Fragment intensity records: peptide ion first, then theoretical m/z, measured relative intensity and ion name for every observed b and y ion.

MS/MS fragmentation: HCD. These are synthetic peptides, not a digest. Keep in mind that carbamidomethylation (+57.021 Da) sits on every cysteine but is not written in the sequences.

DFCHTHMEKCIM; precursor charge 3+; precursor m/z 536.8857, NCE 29
673.777(999) y10 2+,
150.058(400) y1,
593.762(320) y9 2+,
730.299(210) b11 2+,
399.653(170) b6 2+,
525.232(130) y8 2+,
263.103(90) b2,
811.351(90) y6,
263.142(80) y2,
680.311(70) y5,
529.695(50) b8 2+,
551.268(50) y4,
474.709(40) y7 2+,
661.240(40) b5,
798.299(40) b6,
406.179(30) y6 2+,
423.133(30) b3,
560.192(30) b4,
747.311(30) y11 2+,
948.410(30) y7,
1058.382(30) b8,
465.173(20) b7 2+,
1049.458(20) y8

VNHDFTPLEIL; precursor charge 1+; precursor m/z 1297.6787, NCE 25
714.321(999) b6,
1166.584(919) b10,
1053.500(579) b9,
1084.567(230) y9,
924.457(190) b8,
584.365(170) y5,
613.273(170) b5,
466.204(140) b4,
685.413(110) y6,
832.482(50) y7,
351.178(30) b3,
947.508(30) y8,
811.373(20) b7,
1198.610(20) y10

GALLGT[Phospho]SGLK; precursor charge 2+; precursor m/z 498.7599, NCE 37
242.150(999) b3,
147.113(549) y1,
404.250(490) y4,
755.370(360) y7,
129.066(260) b2,
317.218(240) y3,
642.286(230) y6,
260.197(220) y2,
378.189(50) y7 2+,
470.249(50) y9 2+

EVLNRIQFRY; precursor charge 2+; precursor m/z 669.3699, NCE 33
578.833(999) b9 2+,
604.849(799) y9 2+,
229.118(400) b2,
613.309(400) y4,
726.393(400) y5,
853.489(200) b7

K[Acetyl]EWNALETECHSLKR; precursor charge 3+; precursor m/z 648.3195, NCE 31
822.402(999) y13 2+,
300.155(450) b2,
672.340(340) y11 2+,
729.362(330) y12 2+,
1159.552(310) y9,
886.923(280) y14 2+,
1030.510(250) y8,
636.822(220) y10 2+,
175.119(190) y1,
580.280(190) y9 2+,
800.420(190) y6,
503.330(170) y4,
515.759(160) y8 2+,
929.462(140) y7,
486.235(120) b3,
640.389(80) y5,
671.315(70) b5,
1272.636(60) y10,
1343.674(60) y11,
320.698(50) y5 2+,
400.713(50) y6 2+,
416.298(40) y3

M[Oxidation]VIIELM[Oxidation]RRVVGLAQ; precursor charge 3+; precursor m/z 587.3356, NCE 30
757.448(999) y13 2+,
700.906(470) y12 2+,
147.076(430) y1,
807.465(350) b14 2+,
247.111(210) b2,
806.982(180) y14 2+,
360.195(130) b3,
771.947(130) b13 2+,
218.114(120) y2,
644.364(90) y11 2+,
579.842(70) y10 2+,
587.825(60) b9 2+,
715.406(40) b6,
388.219(10) y4

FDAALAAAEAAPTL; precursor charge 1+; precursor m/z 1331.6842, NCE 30
660.335(999) b7,
860.415(829) b9,
589.298(739) b6,
731.372(649) b8,
405.177(609) b4,
330.202(559) y3,
931.452(430) b10,
334.140(360) b3,
518.261(340) b5,
401.239(90) y4,
263.103(80) b2,
233.150(70) y2

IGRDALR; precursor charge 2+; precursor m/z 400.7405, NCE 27
175.119(999) y1,
626.362(744) b6,
359.240(500) y3,
442.241(459) b4,
513.278(285) b5,
474.267(265) y4,
344.198(143) y6 2+,
327.214(133) b3,
171.113(82) b2,
288.203(31) y2,
315.688(20) y5 2+

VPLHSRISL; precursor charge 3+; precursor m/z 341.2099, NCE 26
461.777(999) y8 2+,
356.709(969) y6 2+,
712.410(739) y6,
575.351(420) y5,
413.251(260) y7 2+,
825.494(160) y7,
110.071(130) H immonium,
132.102(40) y1,
219.134(40) y2,
488.319(40) y4

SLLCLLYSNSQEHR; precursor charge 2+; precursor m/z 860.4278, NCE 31
1020.449(999) y8,
1133.533(609) y9,
857.386(539) y7,
201.123(410) b2,
175.119(280) y1,
1406.648(280) y11,
1246.617(270) y10,
314.207(240) b3,
312.178(200) y2,
587.322(160) b5,
656.311(150) y5,
474.238(130) b4,
770.354(90) y6,
700.406(80) b6

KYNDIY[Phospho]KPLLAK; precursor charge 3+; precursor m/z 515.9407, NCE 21
709.360(999) y11 2+,
513.293(360) y8 2+,
541.371(270) y5,
700.355(270) b11 2+,
521.235(220) b4,
627.828(220) y10 2+,
147.113(190) y1,
664.836(170) b10 2+,
877.349(160) b6,
218.150(140) y2,
634.320(120) b5,
331.234(90) y3,
608.294(90) b9 2+,
912.495(90) y7,
456.751(80) y7 2+,
271.189(40) y5 2+,
503.226(40) b7 2+,
570.807(40) y9 2+,
136.074(20) Y immonium

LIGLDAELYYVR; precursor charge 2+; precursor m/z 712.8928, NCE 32
1198.610(999) y10,
1028.505(490) y8,
913.478(300) y7,
284.197(240) b3,
227.175(190) b2,
713.398(190) y5,
842.441(140) y6,
600.314(130) y4,
1141.589(100) y9,
437.251(70) y3,
175.119(60) y1,
1311.694(40) y11,
274.187(30) y2,
712.388(20) b7,
512.308(10) b5

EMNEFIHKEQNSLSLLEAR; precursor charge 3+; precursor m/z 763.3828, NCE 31
688.399(999) y6,
762.910(609) y13 2+,
246.156(440) y2,
801.483(340) y7,
888.515(300) y8,
488.283(280) y4,
694.381(280) y12 2+,
601.367(240) y5,
1002.558(230) y9,
1014.529(230) y17 2+,
892.986(220) y15 2+,
819.452(210) y14 2+,
1259.659(160) y11,
175.119(150) y1,
1130.616(140) y10,
957.508(120) y16 2+,
261.090(110) b2,
375.199(110) y3,
504.176(110) b4,
375.133(90) b3,
1387.754(80) y12,
651.244(30) b5,
744.333(30) b12 2+